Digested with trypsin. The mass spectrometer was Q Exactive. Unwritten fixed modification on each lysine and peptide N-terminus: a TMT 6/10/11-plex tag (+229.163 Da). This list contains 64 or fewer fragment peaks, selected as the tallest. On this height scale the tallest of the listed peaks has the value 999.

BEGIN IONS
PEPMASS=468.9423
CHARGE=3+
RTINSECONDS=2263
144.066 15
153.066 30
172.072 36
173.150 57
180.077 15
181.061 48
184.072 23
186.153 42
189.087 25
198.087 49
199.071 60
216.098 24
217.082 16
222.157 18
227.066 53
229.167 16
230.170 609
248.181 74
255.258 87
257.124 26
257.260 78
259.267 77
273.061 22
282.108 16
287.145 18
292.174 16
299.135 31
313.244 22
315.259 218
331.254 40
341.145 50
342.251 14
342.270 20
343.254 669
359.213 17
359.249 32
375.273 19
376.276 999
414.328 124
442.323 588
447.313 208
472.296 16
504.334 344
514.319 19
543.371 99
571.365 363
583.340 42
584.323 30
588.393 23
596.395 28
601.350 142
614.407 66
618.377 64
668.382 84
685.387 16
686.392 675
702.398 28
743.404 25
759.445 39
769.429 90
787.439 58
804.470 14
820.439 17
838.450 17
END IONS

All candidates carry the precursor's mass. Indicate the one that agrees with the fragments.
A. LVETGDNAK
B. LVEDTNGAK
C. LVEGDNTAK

B, which is LVEDTNGAK. Counting the matched b and y ions gives 5 for A, 9 for B and 6 for C.

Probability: 0.99
Peaks accounted for: internal NG (172.072) | internal DT-28 (189.087) | internal TN-18 (198.087) | internal DT-18 (199.071) | internal TN (216.098) | internal DT (217.082) | cleaved tag (230.170) | a(1) (315.259) | b(1) (343.254) | y(1)-17 (359.249) | y(1) (376.276) | a(2) (414.328) | b(2) (442.323) | y(2) (447.313) | y(3) (504.334) | a(3) (543.371) | b(3) (571.365) | y(4)-17 (601.350) | y(4) (618.377) | b(4)-18 (668.382) | b(4) (686.392) | y(5)-17 (702.398) | a(5) (759.445) | b(5)-18 (769.429) | b(5) (787.439)